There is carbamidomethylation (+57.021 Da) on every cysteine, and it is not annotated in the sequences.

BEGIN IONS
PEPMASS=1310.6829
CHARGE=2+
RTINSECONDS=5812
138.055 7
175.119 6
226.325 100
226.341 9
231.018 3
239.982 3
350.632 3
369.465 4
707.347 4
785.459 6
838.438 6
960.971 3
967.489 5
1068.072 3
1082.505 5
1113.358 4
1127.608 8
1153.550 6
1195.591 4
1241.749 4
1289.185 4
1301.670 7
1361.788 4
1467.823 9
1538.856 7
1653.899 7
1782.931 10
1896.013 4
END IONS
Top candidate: TSVAQTHLEDAGVAIAAAEAAVQQLR
Conf.: very likely
Runners-up: -
PTMs: none
Calculated mass: 2619.3616 Da
Mass error: -4.0 ppm
Cleavages seen: 8 of 25
Taxon: Rattus norvegicus
Order not shown by the fragments: T1-H7, G12-I15, A16-E19, A20-L25
Annotation:
- y1, 175.119
- y7, 785.459
- y11, 1127.608
- y15, 1467.823
- y16, 1538.856
- y17, 1653.899
- y18, 1782.931
- y19, 1896.013
- b8, 838.438
- b9, 967.489
- b10, 1082.505
- b11, 1153.550
- b7-H2O, 707.347
- p-H2O++, 1301.670

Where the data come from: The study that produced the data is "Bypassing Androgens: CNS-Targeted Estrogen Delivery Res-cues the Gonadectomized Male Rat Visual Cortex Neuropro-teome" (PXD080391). Taxon: Rattus norvegicus. Experimental condition: strain: Brown Norway; material: visual cortex; treatment: orchiectomy. The digest was prepared with trypsin. Mass spectrometer: Orbitrap Exploris 480.